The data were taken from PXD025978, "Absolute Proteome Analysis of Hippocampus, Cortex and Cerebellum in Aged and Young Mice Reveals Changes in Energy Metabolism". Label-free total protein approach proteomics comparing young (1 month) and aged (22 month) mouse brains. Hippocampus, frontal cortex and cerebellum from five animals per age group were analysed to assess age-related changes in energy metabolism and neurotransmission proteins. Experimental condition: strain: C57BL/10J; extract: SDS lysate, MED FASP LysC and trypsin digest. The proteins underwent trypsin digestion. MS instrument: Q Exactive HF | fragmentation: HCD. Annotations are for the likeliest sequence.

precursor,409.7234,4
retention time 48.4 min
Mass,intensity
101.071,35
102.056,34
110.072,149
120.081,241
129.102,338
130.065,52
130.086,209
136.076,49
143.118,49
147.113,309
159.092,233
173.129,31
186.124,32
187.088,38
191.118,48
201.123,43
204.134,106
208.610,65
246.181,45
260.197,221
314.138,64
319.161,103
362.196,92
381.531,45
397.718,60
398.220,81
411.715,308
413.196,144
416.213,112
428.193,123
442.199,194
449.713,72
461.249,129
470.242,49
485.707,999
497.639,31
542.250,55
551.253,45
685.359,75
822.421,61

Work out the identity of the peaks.
m/z 147.113: y1+
m/z 204.134: y2+
m/z 319.161: y3+
m/z 416.213: y4+
m/z 208.610: y4++
m/z 685.359: b6+
m/z 822.421: b7+
m/z 411.715: b7++
m/z 461.249: b8++
m/z 129.102: y1-H2O+
m/z 130.086: y1-NH3+
m/z 186.124: y2-H2O+
m/z 120.081: b2-NH3++
m/z 101.071: imm(Q)
m/z 110.072: imm(H)
m/z 159.092: imm(W)

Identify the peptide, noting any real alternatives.
VRSQVDHVIWPDGK (99%)

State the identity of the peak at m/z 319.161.
m/z 319.161 is labelled y3+, which refers to the last 3 residues (DGK), charge 1+.

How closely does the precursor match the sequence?
The calculated value is m/z 409.7205, and the resulting error is +7.1 ppm.